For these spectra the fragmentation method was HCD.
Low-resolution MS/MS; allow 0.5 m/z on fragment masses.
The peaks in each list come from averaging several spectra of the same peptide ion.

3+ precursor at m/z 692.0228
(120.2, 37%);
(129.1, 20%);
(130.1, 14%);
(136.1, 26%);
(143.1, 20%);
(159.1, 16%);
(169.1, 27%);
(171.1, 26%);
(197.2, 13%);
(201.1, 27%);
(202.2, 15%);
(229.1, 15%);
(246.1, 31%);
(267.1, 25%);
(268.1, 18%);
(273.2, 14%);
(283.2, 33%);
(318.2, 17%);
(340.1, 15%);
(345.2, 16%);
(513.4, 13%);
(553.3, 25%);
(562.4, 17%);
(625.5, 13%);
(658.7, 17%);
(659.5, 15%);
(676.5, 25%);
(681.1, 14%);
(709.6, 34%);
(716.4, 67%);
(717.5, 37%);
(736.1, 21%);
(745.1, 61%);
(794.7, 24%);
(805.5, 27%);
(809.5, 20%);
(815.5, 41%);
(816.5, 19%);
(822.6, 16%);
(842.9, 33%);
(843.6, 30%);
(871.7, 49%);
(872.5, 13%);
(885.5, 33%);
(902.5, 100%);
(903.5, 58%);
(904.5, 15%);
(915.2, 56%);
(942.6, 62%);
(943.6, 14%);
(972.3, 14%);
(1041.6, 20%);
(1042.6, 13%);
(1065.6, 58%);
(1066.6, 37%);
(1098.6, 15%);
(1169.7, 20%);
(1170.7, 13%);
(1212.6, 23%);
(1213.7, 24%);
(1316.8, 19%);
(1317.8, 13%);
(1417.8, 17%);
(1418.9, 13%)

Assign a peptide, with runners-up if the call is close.
MNSGPVATFQVHEYLRPK (prob. 99%)

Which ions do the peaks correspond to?
942.6 y7
745.1 y12^2+
915.2 y16^2+
871.7 y15^2+
120.2 Imm-F
709.6 y11^2+
842.9 y14^2+
246.1 b2
805.5 y6
136.1 Imm-Y
676.5 y5
794.7 y13^2+
736.1 y12-18^2+
129.1 y1-18
1169.7 y9
1041.6 y8
1316.8 y10
1417.8 y11
562.4 y14^3+
229.1 b2-17
943.6 y7 iso1
972.3 y17^2+
1042.6 y8 iso1
1418.9 y11 iso1
1170.7 y9 iso1
1317.8 y10 iso1
513.4 y4

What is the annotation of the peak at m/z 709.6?
m/z 709.6 is identified as y11^2+, representing the last 11 residues (TFQVHEYLRPK), charge 2+.